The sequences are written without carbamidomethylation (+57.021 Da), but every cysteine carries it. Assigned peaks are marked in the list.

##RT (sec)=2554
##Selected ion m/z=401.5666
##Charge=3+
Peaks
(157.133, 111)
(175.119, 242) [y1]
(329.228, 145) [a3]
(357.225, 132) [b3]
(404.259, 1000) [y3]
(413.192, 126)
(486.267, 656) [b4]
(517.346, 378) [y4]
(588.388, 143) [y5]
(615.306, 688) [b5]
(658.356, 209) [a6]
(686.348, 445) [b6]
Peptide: RTVEEAITKR (confidence 99%)
Modifications: none; Mass error: +0.1 ppm; Matched intensity: 94%; Backbone bonds with an ion: 6 of 9; Measured neutral mass: 1201.678 Da; Order not shown by the fragments: R1-V3, T8-K9

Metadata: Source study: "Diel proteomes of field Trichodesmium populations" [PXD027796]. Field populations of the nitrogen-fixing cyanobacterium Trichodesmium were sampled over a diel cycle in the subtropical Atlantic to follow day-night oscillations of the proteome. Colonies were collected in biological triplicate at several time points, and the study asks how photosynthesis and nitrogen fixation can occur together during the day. Conditions of this sample: organism: Trichodesmium; material: colonies of mixed morphology; setting: open ocean surface, subtropical Atlantic; extract: SDS protein extract, tryptic digest. The proteins had been digested by trypsin. Instrument of acquisition: Q Exactive HF.